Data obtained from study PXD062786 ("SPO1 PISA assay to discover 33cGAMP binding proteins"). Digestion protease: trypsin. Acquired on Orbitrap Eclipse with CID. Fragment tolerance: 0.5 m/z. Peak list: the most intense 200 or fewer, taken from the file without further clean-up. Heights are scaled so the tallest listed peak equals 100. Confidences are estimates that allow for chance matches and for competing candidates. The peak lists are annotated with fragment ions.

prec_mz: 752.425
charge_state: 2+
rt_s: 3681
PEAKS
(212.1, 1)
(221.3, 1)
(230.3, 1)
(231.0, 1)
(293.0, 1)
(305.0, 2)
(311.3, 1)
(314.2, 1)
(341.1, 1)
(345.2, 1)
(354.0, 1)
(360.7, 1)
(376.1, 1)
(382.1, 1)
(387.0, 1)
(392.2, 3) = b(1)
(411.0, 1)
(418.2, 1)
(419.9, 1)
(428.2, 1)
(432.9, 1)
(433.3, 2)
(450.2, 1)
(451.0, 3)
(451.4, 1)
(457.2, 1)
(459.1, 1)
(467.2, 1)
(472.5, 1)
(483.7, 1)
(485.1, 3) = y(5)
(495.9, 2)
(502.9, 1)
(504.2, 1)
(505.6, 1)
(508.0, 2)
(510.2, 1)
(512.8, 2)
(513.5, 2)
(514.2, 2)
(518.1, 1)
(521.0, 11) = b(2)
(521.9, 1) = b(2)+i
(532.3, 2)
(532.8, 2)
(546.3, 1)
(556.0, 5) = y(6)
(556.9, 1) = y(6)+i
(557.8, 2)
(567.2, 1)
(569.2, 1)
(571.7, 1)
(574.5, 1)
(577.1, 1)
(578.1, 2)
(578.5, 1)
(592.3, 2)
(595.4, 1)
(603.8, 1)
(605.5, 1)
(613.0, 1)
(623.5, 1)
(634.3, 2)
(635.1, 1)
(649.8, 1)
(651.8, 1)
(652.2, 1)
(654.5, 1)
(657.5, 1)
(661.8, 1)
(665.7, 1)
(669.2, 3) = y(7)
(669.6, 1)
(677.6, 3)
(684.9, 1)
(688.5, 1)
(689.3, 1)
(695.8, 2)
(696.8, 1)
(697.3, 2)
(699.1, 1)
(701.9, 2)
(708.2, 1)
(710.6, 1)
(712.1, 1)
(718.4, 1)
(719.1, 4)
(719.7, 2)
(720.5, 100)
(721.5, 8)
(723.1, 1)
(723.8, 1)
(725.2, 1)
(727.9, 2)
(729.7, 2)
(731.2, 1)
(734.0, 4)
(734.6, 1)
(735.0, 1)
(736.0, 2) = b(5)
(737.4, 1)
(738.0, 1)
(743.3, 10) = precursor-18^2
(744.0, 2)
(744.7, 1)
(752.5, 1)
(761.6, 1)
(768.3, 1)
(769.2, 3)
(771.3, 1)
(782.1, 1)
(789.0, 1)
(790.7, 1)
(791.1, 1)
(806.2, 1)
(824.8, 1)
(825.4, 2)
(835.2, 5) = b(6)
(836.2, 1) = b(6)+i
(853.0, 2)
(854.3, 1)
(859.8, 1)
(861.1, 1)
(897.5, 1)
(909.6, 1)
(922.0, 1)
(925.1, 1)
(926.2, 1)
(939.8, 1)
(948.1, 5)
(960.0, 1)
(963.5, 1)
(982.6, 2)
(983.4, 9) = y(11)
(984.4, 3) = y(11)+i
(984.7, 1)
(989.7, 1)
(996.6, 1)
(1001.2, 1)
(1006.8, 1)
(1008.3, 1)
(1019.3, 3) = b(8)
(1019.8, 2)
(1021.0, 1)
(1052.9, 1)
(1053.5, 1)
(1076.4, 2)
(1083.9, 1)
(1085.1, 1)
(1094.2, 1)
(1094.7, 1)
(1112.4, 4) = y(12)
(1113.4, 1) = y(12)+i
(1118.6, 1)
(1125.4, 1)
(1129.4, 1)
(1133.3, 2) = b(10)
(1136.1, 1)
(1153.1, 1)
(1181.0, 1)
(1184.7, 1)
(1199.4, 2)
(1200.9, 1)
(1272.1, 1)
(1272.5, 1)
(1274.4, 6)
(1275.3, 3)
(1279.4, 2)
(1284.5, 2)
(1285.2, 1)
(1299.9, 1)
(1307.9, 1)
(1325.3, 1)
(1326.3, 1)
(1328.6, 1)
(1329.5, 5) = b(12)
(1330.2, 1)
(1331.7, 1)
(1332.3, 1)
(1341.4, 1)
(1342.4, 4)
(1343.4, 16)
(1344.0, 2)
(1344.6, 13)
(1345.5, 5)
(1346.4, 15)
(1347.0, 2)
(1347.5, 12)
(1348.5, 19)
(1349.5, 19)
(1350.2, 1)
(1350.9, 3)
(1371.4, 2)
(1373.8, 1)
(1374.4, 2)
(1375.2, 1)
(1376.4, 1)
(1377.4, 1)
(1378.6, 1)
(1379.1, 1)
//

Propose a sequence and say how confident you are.
(tmtpro)-SEGTGVIAGGPVR
Posterior probability: 99%
Next best: none in contention

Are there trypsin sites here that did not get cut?
It has none.

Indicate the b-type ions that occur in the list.
b1, b2, b5, b6, b8, b10 and b12.

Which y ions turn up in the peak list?
y5, y6, y7, y11 and y12.

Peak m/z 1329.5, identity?
Peak at m/z 1329.5, assigned b(12): the first 12 residues (SEGTGVIAGGPV), charge 1+.